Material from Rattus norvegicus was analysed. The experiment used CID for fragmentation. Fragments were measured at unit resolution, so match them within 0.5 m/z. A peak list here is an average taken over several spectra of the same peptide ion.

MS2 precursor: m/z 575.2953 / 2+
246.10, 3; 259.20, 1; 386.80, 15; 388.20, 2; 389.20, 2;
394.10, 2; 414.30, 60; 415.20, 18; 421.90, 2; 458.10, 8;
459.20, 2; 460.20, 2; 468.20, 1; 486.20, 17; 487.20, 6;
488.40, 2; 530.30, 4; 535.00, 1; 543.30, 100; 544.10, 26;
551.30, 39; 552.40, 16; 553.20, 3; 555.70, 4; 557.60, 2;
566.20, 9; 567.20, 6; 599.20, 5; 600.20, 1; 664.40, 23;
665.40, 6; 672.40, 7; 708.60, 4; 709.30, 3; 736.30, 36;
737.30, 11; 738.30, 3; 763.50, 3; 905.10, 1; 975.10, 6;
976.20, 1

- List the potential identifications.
  Q(pyro)M(ox)QVLHPAAR
Match probability: 0.99
Close rivals: none found

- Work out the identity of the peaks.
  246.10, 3 y2; 259.20, 1 unknown; 386.80, 15 unknown; 388.20, 2 unknown; 389.20, 2 unknown;
394.10, 2 unknown; 414.30, 60 y4; 415.20, 18 y4 iso1; 421.90, 2 unknown; 458.10, 8 a4;
459.20, 2 unknown; 460.20, 2 unknown; 468.20, 1 b4-H2O; 486.20, 17 b4; 487.20, 6 b4 iso1;
488.40, 2 unknown; 530.30, 4 unknown; 535.00, 1 unknown; 543.30, 100 unknown; 544.10, 26 unknown;
551.30, 39 y5; 552.40, 16 y5 iso1; 553.20, 3 unknown; 555.70, 4 unknown; 557.60, 2 unknown;
566.20, 9 p-H2O++; 567.20, 6 unknown; 599.20, 5 b5; 600.20, 1 b5 iso1; 664.40, 23 y6;
665.40, 6 y6 iso1; 672.40, 7 unknown; 708.60, 4 unknown; 709.30, 3 unknown; 736.30, 36 b6;
737.30, 11 b6 iso1; 738.30, 3 unknown; 763.50, 3 y7; 905.10, 1 unknown; 975.10, 6 unknown;
976.20, 1 unknown